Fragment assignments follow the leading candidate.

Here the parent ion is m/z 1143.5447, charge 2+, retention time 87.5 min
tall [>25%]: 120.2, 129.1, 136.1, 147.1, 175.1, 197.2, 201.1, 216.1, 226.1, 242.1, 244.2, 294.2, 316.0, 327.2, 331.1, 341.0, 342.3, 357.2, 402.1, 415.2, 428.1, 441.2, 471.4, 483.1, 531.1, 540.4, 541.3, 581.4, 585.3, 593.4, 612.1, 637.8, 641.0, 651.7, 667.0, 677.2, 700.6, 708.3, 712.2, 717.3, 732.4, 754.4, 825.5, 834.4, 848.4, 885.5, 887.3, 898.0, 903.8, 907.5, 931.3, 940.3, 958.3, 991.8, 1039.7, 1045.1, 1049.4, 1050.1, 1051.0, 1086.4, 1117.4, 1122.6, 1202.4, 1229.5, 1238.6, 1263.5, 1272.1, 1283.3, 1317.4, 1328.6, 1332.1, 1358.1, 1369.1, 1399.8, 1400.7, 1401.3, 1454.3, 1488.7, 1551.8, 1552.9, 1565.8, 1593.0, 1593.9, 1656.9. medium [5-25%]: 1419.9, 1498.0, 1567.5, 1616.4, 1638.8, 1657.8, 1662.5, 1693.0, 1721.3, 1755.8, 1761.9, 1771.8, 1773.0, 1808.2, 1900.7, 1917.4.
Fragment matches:
147.1 y1
294.2 y2
441.2 y3
712.2 y6
825.5 y7
1039.7 y9
1656.9 y16
1755.8 y17
216.1 b2
331.1 b3
402.1 b4
531.1 b5
129.1 y1-H2O
1638.8 y16-H2O
120.2 F immonium
1657.8 y16 iso1
Suggested sequence: SQDAEVGDGTTSVTLLAAEFM(ox)K (0.90)
Mods: oxidation on M21
Elemental formula: C96H156N24O38S
Monoisotopic mass: 2285.0733 Da
Precursor mass error: +0.7 ppm
Intensity explained: 19%
Measured neutral mass: 2285.075 Da
Stretches of unproven order: S1-Q2, G7-V13, T14-L15, A17-E19

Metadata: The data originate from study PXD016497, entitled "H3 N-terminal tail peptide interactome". Species: Xenopus laevis. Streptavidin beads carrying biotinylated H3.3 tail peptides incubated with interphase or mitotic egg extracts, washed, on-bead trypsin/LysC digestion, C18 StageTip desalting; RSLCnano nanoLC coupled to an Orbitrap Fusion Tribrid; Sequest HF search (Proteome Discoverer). Sample conditions: material: egg extract; extract: biotinylated H3.3 N-terminal tail peptide pull-down, streptavidin beads. Enzymatic digestion was performed using trypsin. Tandem mass spectra were obtained by HCD. MS2 resolution: low (0.5 m/z tolerance).